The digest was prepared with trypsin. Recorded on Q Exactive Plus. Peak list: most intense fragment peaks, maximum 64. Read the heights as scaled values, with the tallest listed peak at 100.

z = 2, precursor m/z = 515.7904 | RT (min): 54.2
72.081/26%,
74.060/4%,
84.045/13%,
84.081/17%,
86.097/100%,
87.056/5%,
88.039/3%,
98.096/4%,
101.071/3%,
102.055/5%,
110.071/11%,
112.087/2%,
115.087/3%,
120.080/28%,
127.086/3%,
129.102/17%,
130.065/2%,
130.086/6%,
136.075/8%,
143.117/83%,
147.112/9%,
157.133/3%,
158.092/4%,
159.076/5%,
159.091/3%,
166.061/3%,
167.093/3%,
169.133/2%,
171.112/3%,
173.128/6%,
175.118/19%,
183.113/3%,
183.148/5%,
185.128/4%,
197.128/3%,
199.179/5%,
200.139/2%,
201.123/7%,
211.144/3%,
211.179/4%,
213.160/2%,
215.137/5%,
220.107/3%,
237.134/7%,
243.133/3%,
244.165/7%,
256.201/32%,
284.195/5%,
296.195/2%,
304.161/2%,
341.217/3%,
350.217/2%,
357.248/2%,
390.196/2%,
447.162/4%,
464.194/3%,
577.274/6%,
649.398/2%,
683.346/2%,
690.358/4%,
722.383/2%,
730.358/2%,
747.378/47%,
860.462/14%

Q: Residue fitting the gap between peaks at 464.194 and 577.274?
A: The spacing of 113.080 matches leucine or isoleucine (L/I), whose residue mass is 113.084.

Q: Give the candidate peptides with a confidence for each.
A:
* (cam)-LLGLLC(cam)ER [0.85]

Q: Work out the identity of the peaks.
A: imm. L/I 86.097; a1 143.117; y6 747.378; a2 256.201; y1 175.118; y7 860.462; imm. E-H2O 84.045; y4 577.274; imm. E 102.055; b2 284.195; y5 690.358; y1-NH3 158.092; y3-NH3 447.162; b3 341.217; y3 464.194; b1 171.112; imm. R-NH3 112.087; y6-NH3 730.358; y2 304.161

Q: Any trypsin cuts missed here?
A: No site was missed.